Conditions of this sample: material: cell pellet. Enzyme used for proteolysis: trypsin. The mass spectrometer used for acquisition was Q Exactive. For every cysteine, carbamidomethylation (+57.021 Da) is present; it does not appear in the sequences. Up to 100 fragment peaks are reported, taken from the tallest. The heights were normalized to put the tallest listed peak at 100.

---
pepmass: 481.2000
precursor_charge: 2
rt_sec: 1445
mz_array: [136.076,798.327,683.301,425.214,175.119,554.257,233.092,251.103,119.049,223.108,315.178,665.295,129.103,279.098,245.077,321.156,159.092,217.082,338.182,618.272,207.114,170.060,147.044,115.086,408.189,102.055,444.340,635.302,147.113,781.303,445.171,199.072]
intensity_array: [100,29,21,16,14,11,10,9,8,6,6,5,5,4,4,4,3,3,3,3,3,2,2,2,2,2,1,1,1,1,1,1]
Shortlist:
- YDEESYR [0.99]
Modifications: none | Explained intensity: 81% | Cleavages seen: 6 of 6 | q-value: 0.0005 | Residues whose order the peaks leave open: none
Ions assigned: 175.119 (y1) | 338.182 (y2) | 425.214 (y3) | 554.257 (y4) | 683.301 (y5) | 798.327 (y6) | 279.098 (b2) | 321.156 (y2-NH3) | 408.189 (y3-NH3) | 665.295 (y5-H2O) | 781.303 (y6-NH3) | 251.103 (a2) | 199.072 (int. ES-H2O) | 217.082 (int. ES) | 245.077 (int. DE) | 102.055 (imm(E)) | 136.076 (imm(Y))